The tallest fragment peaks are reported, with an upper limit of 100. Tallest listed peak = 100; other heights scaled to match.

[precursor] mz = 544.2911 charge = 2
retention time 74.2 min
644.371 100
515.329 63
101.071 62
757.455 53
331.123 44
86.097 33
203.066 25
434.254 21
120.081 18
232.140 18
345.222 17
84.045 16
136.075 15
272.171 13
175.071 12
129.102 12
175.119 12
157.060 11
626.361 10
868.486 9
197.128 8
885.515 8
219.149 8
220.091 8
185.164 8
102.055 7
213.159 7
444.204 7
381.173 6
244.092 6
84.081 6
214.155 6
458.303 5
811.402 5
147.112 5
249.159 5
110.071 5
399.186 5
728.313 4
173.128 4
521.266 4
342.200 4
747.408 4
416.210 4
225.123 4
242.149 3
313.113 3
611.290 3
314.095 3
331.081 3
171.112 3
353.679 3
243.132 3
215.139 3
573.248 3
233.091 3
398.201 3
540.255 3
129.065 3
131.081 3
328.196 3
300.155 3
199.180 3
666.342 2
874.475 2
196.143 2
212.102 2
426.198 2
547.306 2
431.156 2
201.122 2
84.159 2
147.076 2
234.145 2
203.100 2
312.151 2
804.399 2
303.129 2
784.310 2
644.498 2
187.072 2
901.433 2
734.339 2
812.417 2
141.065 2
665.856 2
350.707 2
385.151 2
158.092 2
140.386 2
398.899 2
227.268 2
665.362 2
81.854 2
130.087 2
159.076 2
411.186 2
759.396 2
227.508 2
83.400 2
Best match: SDQIEGLLGR
Match probability: 99%
Other candidates: none
Modified residues: none
Formula: C45H78N14O17
Calculated mass: 1086.5669 Da
Intensity explained: 69%
Bonds covered: 8 of 9
Order not fixed by the main ion series: S1-D2
Fragment matches: 175.12 [y1]; 232.14 [y2]; 345.22 [y3]; 458.30 [y4]; 515.33 [y5]; 644.37 [y6]; 757.46 [y7]; 885.52 [y8]; 203.07 [b2]; 331.12 [b3]; 444.20 [b4]; 573.25 [b5]; 158.09 [y1-NH3]; 328.20 [y3-NH3]; 626.36 [y6-H2O]; 868.49 [y8-NH3]; 434.25 [y8-H2O(2+)]; 313.11 [b3-H2O]; 314.10 [b3-NH3]; 426.20 [b4-H2O]; 175.07 [a2]; 303.13 [a3]; 416.21 [a4]; 159.08 [int(EG-CO)]; 171.11 [int(GL)]; 187.07 [int(EG)]; 214.16 [int(QI-CO)]; 215.14 [int(IE-CO)]; 225.12 [int(IE-H2O)]; 242.15 [int(QI)]; 243.13 [int(IE)]; 244.09 [int(DQ)]; 300.16 [int(IEG)]; 84.05 [Imm-E-H2O]; 86.10 [Imm-L/I]; 101.07 [Imm-Q]; 102.06 [Imm-E]

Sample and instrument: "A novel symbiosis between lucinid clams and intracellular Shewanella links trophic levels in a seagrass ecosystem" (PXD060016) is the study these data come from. The sample: organism: Loripes orbiculatus with symbionts (Candidatus Thiodiazotropha taylori, Shewanella sp.); material: gill tissue; setting: intertidal seagrass sediment. For digestion, trypsin was used. Instrument: Q Exactive HF; fragmentation: HCD.